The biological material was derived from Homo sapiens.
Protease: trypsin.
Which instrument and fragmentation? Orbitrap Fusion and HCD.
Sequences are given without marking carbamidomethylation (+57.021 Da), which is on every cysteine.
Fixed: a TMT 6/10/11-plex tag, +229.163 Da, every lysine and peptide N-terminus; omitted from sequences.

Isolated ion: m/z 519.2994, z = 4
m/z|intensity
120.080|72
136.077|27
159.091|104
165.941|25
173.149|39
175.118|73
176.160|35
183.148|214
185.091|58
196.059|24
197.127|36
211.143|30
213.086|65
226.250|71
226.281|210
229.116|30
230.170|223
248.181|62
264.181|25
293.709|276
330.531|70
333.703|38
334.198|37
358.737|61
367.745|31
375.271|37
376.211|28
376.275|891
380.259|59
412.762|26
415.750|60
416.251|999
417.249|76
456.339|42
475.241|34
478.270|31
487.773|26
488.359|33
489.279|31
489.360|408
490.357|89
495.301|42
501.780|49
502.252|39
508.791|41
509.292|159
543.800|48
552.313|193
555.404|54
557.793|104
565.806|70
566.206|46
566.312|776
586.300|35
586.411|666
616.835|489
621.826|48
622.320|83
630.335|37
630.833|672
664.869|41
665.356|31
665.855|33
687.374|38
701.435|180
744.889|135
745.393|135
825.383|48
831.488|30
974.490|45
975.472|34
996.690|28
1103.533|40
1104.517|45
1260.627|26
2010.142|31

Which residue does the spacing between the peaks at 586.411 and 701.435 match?
Gap 115.024: aspartate (D), residue mass 115.027.

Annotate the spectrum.
* 376.275 = y1
* 489.360 = y2
* 586.411 = y3
* 293.709 = y3 2+
* 701.435 = y4
* 358.737 = b2 2+
* 831.488 = b3
* 416.251 = b3 2+
* 509.292 = b4 2+
* 566.312 = b5 2+
* 630.833 = b6 2+
* 687.374 = b7 2+
* 744.889 = b8 2+
* 557.793 = b5-NH3 2+
* 621.826 = b6-H2O 2+
* 622.320 = b6-NH3 2+
* 183.148 = internal-PI-CO
* 185.091 = internal-DP-CO
* 211.143 = internal-PI
* 213.086 = internal-DP
* 229.116 = internal-ID
* 159.091 = immonium W
* 230.170 = cleaved tag
* 745.393 = b8 2+ isotope

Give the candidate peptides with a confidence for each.
1) KEDWNEIDPIK | very strong